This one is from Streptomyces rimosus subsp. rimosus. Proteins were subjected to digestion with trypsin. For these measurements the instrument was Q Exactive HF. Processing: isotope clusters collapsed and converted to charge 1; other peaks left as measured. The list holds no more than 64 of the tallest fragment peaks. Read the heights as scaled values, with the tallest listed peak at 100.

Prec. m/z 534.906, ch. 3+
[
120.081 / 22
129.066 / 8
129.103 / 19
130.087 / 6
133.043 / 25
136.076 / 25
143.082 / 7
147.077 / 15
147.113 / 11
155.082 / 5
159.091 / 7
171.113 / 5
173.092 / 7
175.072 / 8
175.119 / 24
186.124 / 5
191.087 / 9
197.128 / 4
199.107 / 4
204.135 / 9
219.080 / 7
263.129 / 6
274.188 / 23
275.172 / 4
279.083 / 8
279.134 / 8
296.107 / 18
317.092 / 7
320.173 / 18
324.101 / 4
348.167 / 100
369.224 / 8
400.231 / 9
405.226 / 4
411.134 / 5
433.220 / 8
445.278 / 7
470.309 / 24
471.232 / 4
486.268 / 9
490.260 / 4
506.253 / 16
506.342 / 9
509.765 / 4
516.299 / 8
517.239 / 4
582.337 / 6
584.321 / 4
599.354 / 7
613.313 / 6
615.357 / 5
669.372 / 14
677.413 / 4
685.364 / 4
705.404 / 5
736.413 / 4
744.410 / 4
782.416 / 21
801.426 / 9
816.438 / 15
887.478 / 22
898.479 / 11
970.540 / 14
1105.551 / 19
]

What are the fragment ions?
immonium C(cam) = 133.043 | immonium Y = 136.076 | y9 = 887.478 | immonium F = 120.081 | y1-H2O = 129.103 | y11 = 1105.551 | a2 = 147.077 | y8 = 816.438 | y7 = 669.372 | y1 = 147.113 | y2 = 204.135 | b2 = 175.072 | b3-H2O = 317.092 | y5 = 445.278 | y1-NH3 = 130.087 | y6 = 582.337 | y2-H2O = 186.124 | int SC[+57.0215]Y = 411.134 | y3 = 275.172 | y10++ = 509.765

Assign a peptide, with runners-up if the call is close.
SSC[+57.0215]YSMAFSHGLAGK
ID confidence: 99%